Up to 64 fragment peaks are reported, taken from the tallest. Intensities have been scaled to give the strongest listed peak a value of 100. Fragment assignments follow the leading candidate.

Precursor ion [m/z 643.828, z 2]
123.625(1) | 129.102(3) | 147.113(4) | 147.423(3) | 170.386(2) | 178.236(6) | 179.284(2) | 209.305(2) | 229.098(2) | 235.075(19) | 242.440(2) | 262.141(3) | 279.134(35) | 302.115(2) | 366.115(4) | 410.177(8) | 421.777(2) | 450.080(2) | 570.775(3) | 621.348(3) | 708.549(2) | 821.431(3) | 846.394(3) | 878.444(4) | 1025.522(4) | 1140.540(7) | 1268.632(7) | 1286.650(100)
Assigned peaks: {"y1-H2O": 129.102, "y1": 147.113, "y2": 262.141, "b10^2": 570.775, "b5": 621.348, "b7": 821.431, "b8": 878.444, "b9": 1025.522, "b10": 1140.540, "parent": 1286.650}
Sequence: HRDVLAEGFDK [90%]
Chemical formula: C56H87N17O18
Calculated mass: 1285.6415 Da
Explained intensity: 56%
Backbone bonds with an ion: 5 of 10
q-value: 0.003
Protein: tRNA (adenine(58)-N(1))-methyltransferase catalytic subunit TRMT61A (LOC113499542, A0A7E5W5U5)
Position in protein: 168-178
Taxon: Trichoplusia ni
Precursor neutral mass: 1285.641 Da

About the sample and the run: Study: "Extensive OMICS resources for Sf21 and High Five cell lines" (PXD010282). Species in the dataset: Spodoptera frugiperda and Trichoplusia ni. The sample: strain: High Five; material: cells; extract: tryptic peptides, high pH reversed-phase prefractionated; method: MaxQuant Andromeda peak list, HCD FTMS. Enzyme used for proteolysis: trypsin. Charge deconvolution was applied to those fragments whose charge was readable.